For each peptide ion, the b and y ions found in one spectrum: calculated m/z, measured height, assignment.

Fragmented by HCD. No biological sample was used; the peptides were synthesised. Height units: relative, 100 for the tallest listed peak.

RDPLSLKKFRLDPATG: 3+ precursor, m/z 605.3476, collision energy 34
BEGIN PEAKS
177.087   44 [y(2)]
272.135   48 [b(2)]
345.177   12 [y(4)]
369.188   8 [b(3)]
482.272   12 [b(4)]
569.304   26 [b(5)]
621.378   8 [b(10)^2+]
677.919   5 [b(11)^2+]
682.388   25 [b(6)]
729.389   8 [y(7)]
735.433   100 [b(12)^2+]
783.959   5 [b(13)^2+]
810.483   18 [b(7)]
819.478   40 [b(14)^2+]
876.457   13 [y(8)]
1004.552   12 [y(9)]
END PEAKS

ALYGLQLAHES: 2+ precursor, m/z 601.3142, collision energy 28
BEGIN PEAKS
185.128   77 [b(2)]
235.092   2 [y(2)]
348.192   14 [b(3)]
372.151   48 [y(3)]
399.211   10 [y(7)^2+]
405.213   26 [b(4)]
443.188   38 [y(4)]
509.254   100 [y(9)^2+]
518.297   8 [b(5)]
556.273   36 [y(5)]
565.796   6 [y(10)^2+]
646.356   8 [b(6)]
684.331   34 [y(6)]
759.440   2 [b(7)]
797.415   19 [y(7)]
830.477   1 [b(8)]
854.437   76 [y(8)]
1017.500   67 [y(9)]
1130.584   1 [y(10)]
END PEAKS

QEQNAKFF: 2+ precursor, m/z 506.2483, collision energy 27
BEGIN PEAKS
166.086   100 [y(1)]
258.108   16 [b(2)]
313.155   52 [y(2)]
377.698   15 [y(6)^2+]
423.709   9 [b(7)^2+]
441.250   27 [y(3)]
512.287   18 [y(4)]
626.330   17 [y(5)]
699.342   10 [b(6)]
754.388   14 [y(6)]
END PEAKS

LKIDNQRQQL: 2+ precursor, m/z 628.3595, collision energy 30
BEGIN PEAKS
242.186   31 [b(2)]
355.270   14 [b(3)]
470.297   8 [b(4)]
498.783   6 [b(8)^2+]
544.320   6 [y(4)]
562.812   20 [b(9)^2+]
571.817   64 [y(9)^2+]
672.379   7 [y(5)]
786.422   24 [y(6)]
868.500   3 [b(7)]
901.449   54 [y(7)]
996.559   4 [b(8)]
1014.533   100 [y(8)]
END PEAKS

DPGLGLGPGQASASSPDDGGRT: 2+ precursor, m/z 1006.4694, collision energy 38
BEGIN PEAKS
213.087   22 [b(2)]
270.108   46 [b(3)]
276.167   2 [y(2)]
333.188   2 [y(3)]
383.193   7 [b(4)]
390.210   100 [y(4)]
440.214   27 [b(5)]
505.237   51 [y(5)]
553.298   10 [b(6)]
610.320   9 [b(7)]
620.263   4 [y(6)]
701.813   3 [y(15)^2+]
717.316   17 [y(7)]
804.348   9 [y(8)]
891.380   11 [y(9)]
962.417   8 [y(10)]
1049.449   16 [y(11)]
1120.487   13 [y(12)]
1248.545   2 [y(13)]
1305.567   3 [y(14)]
1402.619   6 [y(15)]
1459.641   6 [y(16)]
END PEAKS

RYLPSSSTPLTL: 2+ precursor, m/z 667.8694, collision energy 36
BEGIN PEAKS
132.102   14 [y(1)]
233.150   67 [y(2)]
320.172   6 [b(2)]
346.234   2 [y(3)]
433.256   34 [b(3)]
443.286   19 [y(4)]
495.256   1 [b(9)^2+]
544.334   1 [y(5)]
617.341   17 [b(5)]
704.373   18 [b(6)]
791.405   20 [b(7)]
892.452   100 [b(8)]
989.505   3 [b(9)]
1102.589   33 [b(10)]
1203.637   3 [b(11)]
END PEAKS

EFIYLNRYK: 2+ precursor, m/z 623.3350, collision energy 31
BEGIN PEAKS
147.113   4 [y(1)]
277.118   63 [b(2)]
310.176   4 [y(2)]
347.206   2 [y(5)^2+]
390.202   14 [b(3)]
428.737   18 [y(6)^2+]
466.277   5 [y(3)]
485.279   21 [y(7)^2+]
553.266   3 [b(4)]
558.814   9 [y(8)^2+]
580.320   35 [y(4)]
693.404   55 [y(5)]
856.468   100 [y(6)]
936.494   3 [b(7)]
969.552   36 [y(7)]
1099.557   2 [b(8)]
1116.620   1 [y(8)]
END PEAKS

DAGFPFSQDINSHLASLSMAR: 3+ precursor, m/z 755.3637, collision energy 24
BEGIN PEAKS
187.071   5 [b(2)]
244.093   24 [b(3)]
391.161   10 [b(4)]
464.229   1 [y(4)]
650.346   1 [y(12)^2+]
664.345   2 [y(6)]
707.859   1 [y(13)^2+]
735.382   3 [y(7)]
771.888   2 [y(14)^2+]
815.404   9 [y(15)^2+]
848.466   1 [y(8)]
888.939   6 [y(16)^2+]
937.465   100 [y(17)^2+]
1010.999   1 [y(18)^2+]
1039.510   3 [y(19)^2+]
1186.600   1 [y(11)]
END PEAKS

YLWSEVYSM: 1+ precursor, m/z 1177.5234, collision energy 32
BEGIN PEAKS
150.058   7 [y(1)]
237.090   26 [y(2)]
277.155   100 [b(2)]
400.154   12 [y(3)]
463.234   65 [b(3)]
550.266   51 [b(4)]
679.309   47 [b(5)]
778.377   32 [b(6)]
941.440   6 [b(7)]
END PEAKS

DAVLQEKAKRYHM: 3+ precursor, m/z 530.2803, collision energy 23
BEGIN PEAKS
187.071   25 [b(2)]
286.140   12 [b(3)]
595.809   25 [y(9)^2+]
652.351   100 [y(10)^2+]
701.885   62 [y(11)^2+]
END PEAKS

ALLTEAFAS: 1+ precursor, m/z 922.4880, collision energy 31
BEGIN PEAKS
185.128   100 [b(2)]
298.213   63 [b(3)]
399.260   49 [b(4)]
528.303   54 [b(5)]
599.340   75 [b(6)]
746.408   25 [b(7)]
END PEAKS